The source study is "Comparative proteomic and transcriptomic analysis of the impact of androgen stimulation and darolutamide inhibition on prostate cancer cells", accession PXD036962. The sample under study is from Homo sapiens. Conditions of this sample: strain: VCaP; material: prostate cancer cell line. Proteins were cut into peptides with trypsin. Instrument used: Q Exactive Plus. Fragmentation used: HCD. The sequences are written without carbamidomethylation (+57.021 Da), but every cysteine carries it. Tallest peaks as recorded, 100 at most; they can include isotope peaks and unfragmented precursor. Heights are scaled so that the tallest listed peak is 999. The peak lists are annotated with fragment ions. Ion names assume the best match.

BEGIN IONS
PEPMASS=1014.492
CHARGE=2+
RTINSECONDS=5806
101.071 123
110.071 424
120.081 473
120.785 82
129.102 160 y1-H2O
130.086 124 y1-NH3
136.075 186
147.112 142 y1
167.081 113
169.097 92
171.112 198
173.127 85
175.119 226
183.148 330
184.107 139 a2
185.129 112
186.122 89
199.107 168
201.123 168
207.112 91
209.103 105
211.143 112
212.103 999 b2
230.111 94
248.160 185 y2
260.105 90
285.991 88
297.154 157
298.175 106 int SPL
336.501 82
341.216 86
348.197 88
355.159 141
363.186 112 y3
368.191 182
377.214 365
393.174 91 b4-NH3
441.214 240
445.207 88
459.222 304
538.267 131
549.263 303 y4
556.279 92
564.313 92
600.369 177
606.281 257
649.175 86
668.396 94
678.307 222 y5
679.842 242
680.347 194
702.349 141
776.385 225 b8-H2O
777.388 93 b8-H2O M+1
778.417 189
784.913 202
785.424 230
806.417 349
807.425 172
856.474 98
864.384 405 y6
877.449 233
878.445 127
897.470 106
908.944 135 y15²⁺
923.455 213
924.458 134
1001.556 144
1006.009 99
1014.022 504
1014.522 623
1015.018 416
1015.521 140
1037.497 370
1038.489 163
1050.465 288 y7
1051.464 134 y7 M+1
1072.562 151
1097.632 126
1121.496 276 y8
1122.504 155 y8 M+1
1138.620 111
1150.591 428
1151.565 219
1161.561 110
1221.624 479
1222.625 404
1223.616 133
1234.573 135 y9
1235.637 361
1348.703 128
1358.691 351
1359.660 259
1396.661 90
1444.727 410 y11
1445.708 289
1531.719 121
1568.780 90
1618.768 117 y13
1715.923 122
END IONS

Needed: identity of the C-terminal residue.
Lysine [K].

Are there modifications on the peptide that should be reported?
No modification to report.

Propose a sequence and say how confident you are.
PNPTSSPLLAWWEWDTK
Assignment confidence: almost certain
Runners-up: n/a

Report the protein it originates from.
Lysine-specific demethylase 5C (KDM5C, P41229), residues 1225 to 1241.